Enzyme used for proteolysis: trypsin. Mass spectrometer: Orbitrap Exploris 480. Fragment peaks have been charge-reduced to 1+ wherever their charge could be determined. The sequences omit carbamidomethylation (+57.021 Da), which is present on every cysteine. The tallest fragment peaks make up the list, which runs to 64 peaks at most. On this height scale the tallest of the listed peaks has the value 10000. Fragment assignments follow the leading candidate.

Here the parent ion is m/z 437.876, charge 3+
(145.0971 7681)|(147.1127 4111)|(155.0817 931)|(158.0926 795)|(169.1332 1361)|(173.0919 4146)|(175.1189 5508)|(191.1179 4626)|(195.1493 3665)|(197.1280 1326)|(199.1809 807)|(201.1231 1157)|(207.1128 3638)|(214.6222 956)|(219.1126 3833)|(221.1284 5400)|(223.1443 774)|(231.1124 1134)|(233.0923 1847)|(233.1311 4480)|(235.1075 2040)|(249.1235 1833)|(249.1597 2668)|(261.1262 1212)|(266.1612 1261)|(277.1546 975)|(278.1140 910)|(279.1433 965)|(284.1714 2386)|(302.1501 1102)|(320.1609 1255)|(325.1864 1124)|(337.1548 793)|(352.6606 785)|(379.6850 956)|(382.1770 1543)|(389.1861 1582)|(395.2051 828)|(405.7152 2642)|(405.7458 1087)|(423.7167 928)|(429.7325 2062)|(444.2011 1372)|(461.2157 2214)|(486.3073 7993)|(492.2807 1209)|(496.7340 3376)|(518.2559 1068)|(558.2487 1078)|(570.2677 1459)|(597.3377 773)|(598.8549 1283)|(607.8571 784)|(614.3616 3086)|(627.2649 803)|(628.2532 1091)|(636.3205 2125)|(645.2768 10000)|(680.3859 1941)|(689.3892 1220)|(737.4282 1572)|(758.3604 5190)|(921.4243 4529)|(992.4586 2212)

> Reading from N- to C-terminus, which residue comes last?
K (lysine).

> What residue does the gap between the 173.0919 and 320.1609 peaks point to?
Observed 147.0690, residue mass 147.0684, matched to phenylalanine (F).

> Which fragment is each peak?
645.2768 y5, 145.0971 a2, 758.3604 y6, 921.4243 y7, 173.0919 b2, 147.1127 y1, 496.7340 y8 2+, 284.1714 y2, 461.2157 y7 2+, 992.4586 y8, 382.1770 int FAY, 570.2677 y9 2+, 444.2011 y3, 266.1612 y2-H2O, 320.1609 b3, 302.1501 b3-H2O, 628.2532 y5-NH3, 558.2487 y4, 379.6850 y6 2+, 155.0817 b2-H2O, 627.2649 y5-H2O

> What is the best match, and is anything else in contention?
ATFAYISNCHK (confidence 99%)

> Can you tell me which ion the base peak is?
For m/z 645.2768, the assignment is y5: the last 5 residues (SNCHK), charge 1+.

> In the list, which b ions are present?
b2 and b3.

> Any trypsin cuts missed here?
None.

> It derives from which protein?
Serine-protein kinase ATM (ATM, Q13315), residues 1388 to 1398.